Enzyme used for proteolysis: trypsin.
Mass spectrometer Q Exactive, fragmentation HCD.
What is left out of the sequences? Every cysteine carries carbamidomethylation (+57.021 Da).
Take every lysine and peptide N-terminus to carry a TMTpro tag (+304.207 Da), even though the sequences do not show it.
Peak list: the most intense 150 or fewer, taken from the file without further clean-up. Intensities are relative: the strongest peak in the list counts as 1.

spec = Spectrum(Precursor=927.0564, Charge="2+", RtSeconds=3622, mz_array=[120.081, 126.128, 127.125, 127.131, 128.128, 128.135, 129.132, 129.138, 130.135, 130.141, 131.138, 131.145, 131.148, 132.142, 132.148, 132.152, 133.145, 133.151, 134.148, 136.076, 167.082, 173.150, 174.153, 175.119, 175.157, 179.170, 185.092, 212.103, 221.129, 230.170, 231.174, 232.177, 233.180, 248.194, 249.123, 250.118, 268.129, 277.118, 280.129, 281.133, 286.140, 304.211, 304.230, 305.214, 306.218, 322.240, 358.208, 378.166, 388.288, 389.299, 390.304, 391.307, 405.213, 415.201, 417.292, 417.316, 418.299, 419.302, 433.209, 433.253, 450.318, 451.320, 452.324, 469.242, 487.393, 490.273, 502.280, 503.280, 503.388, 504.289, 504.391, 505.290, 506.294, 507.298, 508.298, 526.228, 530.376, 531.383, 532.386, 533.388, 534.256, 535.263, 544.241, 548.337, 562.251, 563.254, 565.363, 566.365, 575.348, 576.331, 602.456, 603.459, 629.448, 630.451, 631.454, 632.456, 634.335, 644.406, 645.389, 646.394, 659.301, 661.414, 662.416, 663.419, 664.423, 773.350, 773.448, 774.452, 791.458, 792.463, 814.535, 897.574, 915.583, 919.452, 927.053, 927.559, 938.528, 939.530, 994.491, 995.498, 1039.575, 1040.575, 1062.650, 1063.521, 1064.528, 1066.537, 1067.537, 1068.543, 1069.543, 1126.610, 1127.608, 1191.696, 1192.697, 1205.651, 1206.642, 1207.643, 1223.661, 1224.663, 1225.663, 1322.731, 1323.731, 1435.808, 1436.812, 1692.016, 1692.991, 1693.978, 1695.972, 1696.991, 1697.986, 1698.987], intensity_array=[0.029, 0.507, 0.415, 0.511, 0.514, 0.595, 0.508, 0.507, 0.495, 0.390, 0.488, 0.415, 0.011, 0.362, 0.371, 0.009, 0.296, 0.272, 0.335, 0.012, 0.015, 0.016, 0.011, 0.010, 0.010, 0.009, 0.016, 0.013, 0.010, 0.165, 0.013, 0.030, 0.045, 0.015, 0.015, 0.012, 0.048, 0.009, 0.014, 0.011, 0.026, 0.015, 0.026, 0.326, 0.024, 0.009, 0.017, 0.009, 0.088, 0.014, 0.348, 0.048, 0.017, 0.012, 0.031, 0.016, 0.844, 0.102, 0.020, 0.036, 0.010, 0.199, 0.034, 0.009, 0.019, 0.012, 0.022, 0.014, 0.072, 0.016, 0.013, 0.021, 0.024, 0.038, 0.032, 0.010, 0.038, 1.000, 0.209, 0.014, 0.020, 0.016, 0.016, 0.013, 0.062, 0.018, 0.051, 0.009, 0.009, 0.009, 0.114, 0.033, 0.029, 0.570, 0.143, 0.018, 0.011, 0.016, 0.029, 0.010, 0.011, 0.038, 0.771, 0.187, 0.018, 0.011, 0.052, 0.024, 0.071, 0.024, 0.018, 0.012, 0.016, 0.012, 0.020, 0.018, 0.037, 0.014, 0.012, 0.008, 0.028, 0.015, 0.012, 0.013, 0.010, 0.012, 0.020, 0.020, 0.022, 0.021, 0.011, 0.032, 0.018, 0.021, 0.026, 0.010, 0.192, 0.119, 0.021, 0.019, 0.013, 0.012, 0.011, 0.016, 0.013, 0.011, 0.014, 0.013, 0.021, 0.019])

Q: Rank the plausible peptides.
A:
1. ILVPSTFEPNK: 0.99

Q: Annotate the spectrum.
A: 120.081 [immonium F] | 126.128 [reporter ion] | 127.125 [reporter ion] | 127.131 [reporter ion] | 128.128 [reporter ion] | 128.135 [reporter ion] | 129.132 [reporter ion] | 129.138 [reporter ion] | 130.135 [reporter ion] | 130.141 [reporter ion] | 131.138 [reporter ion] | 131.145 [reporter ion] | 131.148 [reporter ion] | 132.142 [reporter ion] | 132.148 [reporter ion] | 132.152 [reporter ion] | 133.145 [reporter ion] | 133.151 [reporter ion] | 134.148 [reporter ion] | 167.082 [internal PS-H2O] | 185.092 [internal PS] | 212.103 [internal PN] | 221.129 [internal TF-CO] | 249.123 [internal TF] | 268.129 [internal PST-H2O] | 277.118 [internal FE] | 286.140 [internal PST] | 305.214 [intact tag] | 306.218 [intact tag 13C] | 378.166 [internal TFE] | 390.304 [a1] | 391.307 [a1 13C] | 418.299 [b1] | 419.302 [b1 13C] | 433.209 [internal PSTF] | 451.320 [y1] | 452.324 [y1 13C] | 503.388 [a2] | 504.391 [a2 13C] | 531.383 [b2] | 532.386 [b2 13C] | 533.388 [b2 13C2] | 548.337 [y2-NH3] | 562.251 [internal PSTFE] | 563.254 [internal PSTFE 13C] | 565.363 [y2] | 566.365 [y2 13C] | 602.456 [a3] | 603.459 [a3 13C] | 630.451 [b3] | 631.454 [b3 13C] | 632.456 [b3 13C2] | 644.406 [y3-H2O] | 645.389 [y3-NH3] | 646.394 [y3-NH3 13C] | 659.301 [internal PSTFEP] | 662.416 [y3] | 663.419 [y3 13C] | 664.423 [y3 13C2] | 773.448 [y4-H2O] | 774.452 [y4-H2O 13C] | 791.458 [y4] | 792.463 [y4 13C] | 814.535 [b5] | 897.574 [b6-H2O] | 915.583 [b6] | 927.053 [precursor++] | 927.559 [precursor++ 13C] | 938.528 [y5] | 939.530 [y5 13C] | 1039.575 [y6] | 1040.575 [y6 13C] | 1062.650 [b7] | 1126.610 [y7] | 1127.608 [y7 13C] | 1191.696 [b8] | 1192.697 [b8 13C] | 1205.651 [y8-H2O] | 1206.642 [y8-NH3] | 1207.643 [y8-NH3 13C] | 1223.661 [y8] | 1224.663 [y8 13C] | 1225.663 [y8 13C2] | 1322.731 [y9] | 1323.731 [y9 13C] | 1435.808 [y10] | 1436.812 [y10 13C]

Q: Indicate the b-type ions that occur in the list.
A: b1, b2, b3, b5, b6, b7 and b8.

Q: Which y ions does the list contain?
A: y1, y2, y3, y4, y5, y6, y7, y8, y9 and y10.

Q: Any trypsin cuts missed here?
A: No, none.